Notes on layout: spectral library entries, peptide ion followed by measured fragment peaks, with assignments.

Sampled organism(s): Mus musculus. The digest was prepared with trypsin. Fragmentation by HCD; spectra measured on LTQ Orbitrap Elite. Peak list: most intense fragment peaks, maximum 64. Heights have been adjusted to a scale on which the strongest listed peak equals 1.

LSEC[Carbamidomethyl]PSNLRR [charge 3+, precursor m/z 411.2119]
120.081/0.022;129.066/0.037
129.102/0.185;130.050/0.039
130.086/0.024;133.043/0.067 = imm C(cam)
136.076/0.240;143.118/0.040
147.113/0.036;148.061/0.050
157.134/0.027;169.134/0.022
171.113/0.035;173.129/0.095 = a2
175.119/0.143 = y1;179.082/0.088
183.113/0.024 = b2-H2O;185.165/0.021
189.087/0.031 = SE-CO internal;193.097/0.055
201.123/0.066 = b2;217.082/0.032 = SE internal
235.144/0.037;245.164/0.026
249.098/0.023;261.124/0.022
267.109/0.021;272.172/0.110
362.713/0.022 = y6-H2O^2+;363.208/0.047 = y6-NH3^2+
371.720/0.229 = y6^2+;373.708/0.052
373.958/0.060;376.712/0.087
377.112/0.023 = SEC[Carbamidomethyl] internal;389.206/0.020
396.201/0.023;398.209/0.125
443.223/0.057 = y7-NH3^2+;451.735/0.315 = y7^2+
453.565/0.048;453.725/0.081
462.731/0.066;478.281/0.024
482.920/0.023;483.257/0.024
491.578/0.093;507.251/0.086 = y8-H2O^2+
512.264/0.120;516.256/0.317 = y8^2+
529.308/0.032;531.944/0.044
532.278/0.068;550.767/0.064 = y9-H2O^2+
559.772/1.000 = y9^2+;564.764/0.062
567.608/0.027;628.351/0.022 = y5-NH3
658.349/0.061;714.424/0.022
725.404/0.127 = y6-NH3;742.429/0.043 = y6
795.409/0.026;944.421/0.025
Reliability: very high, 99%

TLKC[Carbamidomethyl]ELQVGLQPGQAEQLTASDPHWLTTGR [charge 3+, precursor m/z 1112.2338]
129.102/0.202;178.286/0.205
187.144/0.065 = a2;232.141/0.055 = y2
235.119/0.097 = PH internal;242.149/0.049 = LQ internal
283.140/0.128 = QPG internal;333.188/0.086 = y3
354.177/0.062 = PGQA internal;403.167/0.068 = C[Carbamidomethyl]EL internal
434.236/0.167 = y4;435.734/0.060 = y7^2+
440.724/0.047;465.212/0.051
483.220/0.093 = PGQAE internal;484.259/0.250 = y8^2+
503.263/0.084 = b4;547.321/0.201 = y5
611.279/0.133 = PGQAEQ internal;631.340/0.103
632.310/0.063 = b5;659.311/0.046
671.334/0.075 = y12^2+;724.364/0.081
733.400/0.257 = y6;745.392/0.091 = b6
758.384/0.097;783.389/0.043 = y14-NH3^2+
870.442/0.041;873.450/0.083 = b7
928.484/0.043;950.482/0.047 = y8-NH3
967.511/1.000 = y8;972.519/0.168 = b8
1024.506/0.085 = y19-NH3^2+;1029.536/0.052 = b9
1033.007/0.465 = y19^2+;1056.544/0.068
1080.530/0.041;1082.532/0.082 = y9
1083.550/0.046;1088.530/0.081 = y20-NH3^2+
1089.016/0.041;1091.538/0.042
1097.553/0.045;1098.509/0.131
1106.550/0.045 = prec-NH3^3+;1114.584/0.051
1142.622/0.084 = b10;1169.573/0.196 = y10
1182.086/0.111 = y22^2+;1205.162/0.134
1231.608/0.064;1240.608/0.200 = y11
1253.661/0.065 = b11-NH3;1270.681/0.241 = b11
1287.630/0.043;1296.157/0.042
1341.652/0.285 = y12;1452.728/0.136
1454.738/0.145 = y13;1582.797/0.101 = y14
1711.847/0.071 = y15;1783.861/0.045
Reliability: very high, 99%

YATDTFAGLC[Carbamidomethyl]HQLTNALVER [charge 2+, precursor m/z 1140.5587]
126.780/0.172;126.836/0.158
129.102/0.200;136.076/0.193 = imm Y
155.081/0.144;175.119/0.653 = y1
178.292/0.247;207.113/0.152 = a2
226.119/0.173;235.108/0.246 = b2
304.162/0.293 = y2;308.198/0.197
323.172/0.193;403.231/0.297 = y3
451.184/0.150 = b4;484.250/0.133
516.314/0.243 = y4;548.283/0.350
552.232/0.137 = b5;587.350/0.174 = y5
699.299/0.131 = b6;701.397/0.220 = y6
755.897/0.196 = y13^2+;756.398/0.354 = y13^2+ iso1
791.410/0.178 = y14^2+;791.915/0.376
802.443/0.485 = y7;855.472/0.181
865.446/0.430;876.499/0.124
915.516/0.478;915.975/0.748
916.500/0.589;973.489/0.182
979.498/0.214;980.488/0.193
997.511/0.126;1024.011/0.486
1032.509/0.137;1033.007/0.200
1043.586/0.408 = y9;1044.591/0.521 = y9 iso1
1045.579/0.155;1059.533/0.191
1119.050/0.156;1123.550/0.130
1132.065/0.570;1180.646/0.488 = y10
1181.648/0.802;1238.546/0.154
1324.690/0.124;1340.676/0.575 = y11
1341.679/0.871 = y11 iso1;1366.606/0.178
1394.627/0.124;1395.621/0.150
1454.772/0.184;1479.687/0.154
1510.789/0.569 = y13;1511.786/1.000 = y13 iso1
1581.799/0.351;1582.821/0.643
1729.888/0.215;1765.833/0.153
Reliability: very high, 99%